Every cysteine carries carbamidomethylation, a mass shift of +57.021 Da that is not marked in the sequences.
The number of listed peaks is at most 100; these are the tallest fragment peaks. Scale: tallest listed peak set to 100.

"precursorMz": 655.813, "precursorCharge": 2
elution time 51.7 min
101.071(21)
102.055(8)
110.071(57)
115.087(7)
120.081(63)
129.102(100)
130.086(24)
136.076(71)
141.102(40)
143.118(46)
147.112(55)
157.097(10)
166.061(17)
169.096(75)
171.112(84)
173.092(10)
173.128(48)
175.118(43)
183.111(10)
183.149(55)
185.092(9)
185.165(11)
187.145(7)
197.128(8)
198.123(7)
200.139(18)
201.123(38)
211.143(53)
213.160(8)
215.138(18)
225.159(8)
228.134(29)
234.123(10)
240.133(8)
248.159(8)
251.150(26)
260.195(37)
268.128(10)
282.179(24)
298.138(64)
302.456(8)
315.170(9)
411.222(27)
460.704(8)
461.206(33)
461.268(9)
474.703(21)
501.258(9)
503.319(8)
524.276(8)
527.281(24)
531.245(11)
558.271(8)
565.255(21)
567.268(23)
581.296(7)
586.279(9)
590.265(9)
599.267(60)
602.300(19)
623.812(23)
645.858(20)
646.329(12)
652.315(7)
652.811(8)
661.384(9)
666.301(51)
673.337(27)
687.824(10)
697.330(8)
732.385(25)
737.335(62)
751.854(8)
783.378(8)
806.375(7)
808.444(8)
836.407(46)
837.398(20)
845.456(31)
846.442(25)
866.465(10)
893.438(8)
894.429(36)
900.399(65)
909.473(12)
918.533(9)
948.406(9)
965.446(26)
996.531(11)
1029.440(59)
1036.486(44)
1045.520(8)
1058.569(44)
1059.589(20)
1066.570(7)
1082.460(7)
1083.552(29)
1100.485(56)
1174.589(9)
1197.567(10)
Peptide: LPAEYATWM(ox)GR
ID confidence: 99%
Share of listed intensity explained: 37%
Backbone bonds with an ion: 8 of 10
Precursor neutral mass: 1309.611 Da
Residues whose order the peaks leave open: W8-G10
Labelled peaks: 136.076 -> Y immonium | 900.399 -> y7 | 298.138 -> int. PAE | 737.335 -> y6 | 599.267 -> y10++ | 1029.440 -> y8 | 1100.485 -> y9 | 183.149 -> a2 | 211.143 -> b2 | 666.301 -> y5 | 1036.486 -> y9-CH4SO | 175.118 -> y1 | 673.337 -> y6-CH4SO | 411.222 -> b4 | 965.446 -> y8-CH4SO | 282.179 -> b3 | 623.812 -> precursor-CH4SO++ | 567.268 -> y10-CH4SO++ | 565.255 -> y4 | 602.300 -> y5-CH4SO | 590.265 -> y10-H2O++ | 501.258 -> y4-CH4SO | 102.055 -> E immonium | 1082.460 -> y9-H2O

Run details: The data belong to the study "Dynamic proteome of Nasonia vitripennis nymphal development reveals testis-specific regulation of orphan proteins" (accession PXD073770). The biological material was derived from Nasonia vitripennis. The protease here was trypsin. Acquisition was done on Q Exactive HF.